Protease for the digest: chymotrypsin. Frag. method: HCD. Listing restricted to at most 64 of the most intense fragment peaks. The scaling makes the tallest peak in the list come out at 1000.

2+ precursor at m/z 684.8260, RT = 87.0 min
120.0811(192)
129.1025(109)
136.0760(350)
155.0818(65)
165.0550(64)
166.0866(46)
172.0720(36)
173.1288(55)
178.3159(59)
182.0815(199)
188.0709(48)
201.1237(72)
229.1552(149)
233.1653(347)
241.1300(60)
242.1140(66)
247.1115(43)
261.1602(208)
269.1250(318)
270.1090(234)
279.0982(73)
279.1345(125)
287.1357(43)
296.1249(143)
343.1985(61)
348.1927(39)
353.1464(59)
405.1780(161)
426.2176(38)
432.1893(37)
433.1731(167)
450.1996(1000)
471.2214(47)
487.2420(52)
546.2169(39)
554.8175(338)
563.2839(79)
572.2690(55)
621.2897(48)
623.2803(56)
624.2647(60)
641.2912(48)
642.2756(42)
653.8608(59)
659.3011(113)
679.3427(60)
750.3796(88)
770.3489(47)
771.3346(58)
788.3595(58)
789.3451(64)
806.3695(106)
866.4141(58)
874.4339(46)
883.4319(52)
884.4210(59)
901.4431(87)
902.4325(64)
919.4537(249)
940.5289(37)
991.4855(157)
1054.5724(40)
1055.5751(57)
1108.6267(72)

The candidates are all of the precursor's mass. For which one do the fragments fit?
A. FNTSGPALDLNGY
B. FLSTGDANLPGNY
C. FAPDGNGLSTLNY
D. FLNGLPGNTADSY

Answer: B
Count of matched b and y ions: 4 for A, 10 for B, 2 for C and 2 for D.

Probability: 99%
Peak labels: y4 at 450.1996, immonium Y at 136.0760, a2 at 233.1653, int PGN at 269.1250, b9 at 919.4537, b2 at 261.1602, y1 at 182.0815, immonium F at 120.0811, y4-NH3 at 433.1731, y2 at 296.1249, b8 at 806.3695, b9-H2O at 901.4431, y5 at 563.2839, y2-NH3 at 279.0982, int LS at 201.1237, int PG at 155.0818, b9-NH3 at 902.4325, b8-NH3 at 789.3451, y3 at 353.1464, b8-H2O at 788.3595, int LS-CO at 173.1288, b6 at 621.2897, b3 at 348.1927, y4-H2O at 432.1893, int GN at 172.0720